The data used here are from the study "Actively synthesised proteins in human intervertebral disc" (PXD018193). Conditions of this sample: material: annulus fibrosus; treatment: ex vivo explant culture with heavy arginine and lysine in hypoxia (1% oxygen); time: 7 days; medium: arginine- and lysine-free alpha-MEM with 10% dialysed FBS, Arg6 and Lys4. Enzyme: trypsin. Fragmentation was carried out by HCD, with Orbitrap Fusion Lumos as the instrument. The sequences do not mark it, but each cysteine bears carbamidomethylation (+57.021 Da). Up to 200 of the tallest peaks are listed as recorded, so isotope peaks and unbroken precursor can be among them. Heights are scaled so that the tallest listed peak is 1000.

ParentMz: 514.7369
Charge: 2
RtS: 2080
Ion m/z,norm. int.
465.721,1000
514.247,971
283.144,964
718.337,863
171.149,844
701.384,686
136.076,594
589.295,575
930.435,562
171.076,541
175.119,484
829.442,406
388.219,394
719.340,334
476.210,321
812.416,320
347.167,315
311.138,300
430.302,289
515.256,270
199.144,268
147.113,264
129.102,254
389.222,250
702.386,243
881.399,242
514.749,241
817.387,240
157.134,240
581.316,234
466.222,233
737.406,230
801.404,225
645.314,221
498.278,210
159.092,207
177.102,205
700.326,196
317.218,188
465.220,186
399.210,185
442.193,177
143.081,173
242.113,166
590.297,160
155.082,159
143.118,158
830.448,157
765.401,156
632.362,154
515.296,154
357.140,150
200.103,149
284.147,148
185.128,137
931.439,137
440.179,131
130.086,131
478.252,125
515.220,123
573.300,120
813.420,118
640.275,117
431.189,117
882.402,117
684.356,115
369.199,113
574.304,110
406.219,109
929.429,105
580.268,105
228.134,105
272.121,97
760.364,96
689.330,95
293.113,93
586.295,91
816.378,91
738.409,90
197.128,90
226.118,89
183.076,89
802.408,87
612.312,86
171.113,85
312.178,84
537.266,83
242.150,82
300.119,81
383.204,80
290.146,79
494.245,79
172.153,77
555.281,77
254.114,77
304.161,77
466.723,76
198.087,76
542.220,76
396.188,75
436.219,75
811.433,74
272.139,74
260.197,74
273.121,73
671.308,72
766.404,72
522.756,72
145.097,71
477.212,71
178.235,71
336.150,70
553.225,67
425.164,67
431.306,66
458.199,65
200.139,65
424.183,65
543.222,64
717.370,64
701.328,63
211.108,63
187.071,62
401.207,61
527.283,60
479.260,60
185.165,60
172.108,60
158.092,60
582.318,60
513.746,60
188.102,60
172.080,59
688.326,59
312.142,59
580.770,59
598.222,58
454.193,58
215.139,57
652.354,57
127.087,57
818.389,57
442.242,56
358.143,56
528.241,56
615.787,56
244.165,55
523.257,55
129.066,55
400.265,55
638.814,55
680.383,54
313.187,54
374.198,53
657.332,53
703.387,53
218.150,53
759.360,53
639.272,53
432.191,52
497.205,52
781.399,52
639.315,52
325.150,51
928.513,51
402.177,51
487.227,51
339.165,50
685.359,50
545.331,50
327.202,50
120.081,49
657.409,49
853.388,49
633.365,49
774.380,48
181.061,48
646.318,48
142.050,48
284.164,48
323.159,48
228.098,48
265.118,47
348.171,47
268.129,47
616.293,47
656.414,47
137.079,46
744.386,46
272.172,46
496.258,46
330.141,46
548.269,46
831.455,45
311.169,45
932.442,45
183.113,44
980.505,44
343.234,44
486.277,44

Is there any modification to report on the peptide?
Yes (deamidation on Q3).

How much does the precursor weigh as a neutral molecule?
Taking the proton mass 1.00728 off the m/z and then multiplying by 2 gives 1027.459 Da.

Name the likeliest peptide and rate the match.
- FYQ(+0.98)IEGDR | 99%

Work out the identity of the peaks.
120.081 imm(F)
136.076 imm(Y)
137.079 imm(Y) isotope
158.092 y1-17
175.119 y1
272.139 y2-18
283.144 a2
284.147 a2 isotope
290.146 y2
311.138 b2
312.142 b2 isotope
330.141 y3-17
347.167 y3
348.171 y3 isotope
440.179 b3
458.199 y4-18
476.210 y4
477.212 y4 isotope
589.295 y5
590.297 y5 isotope
700.326 y6-18
701.328 y6-18 isotope
718.337 y6
719.340 y6 isotope
881.399 y7
882.402 y7 isotope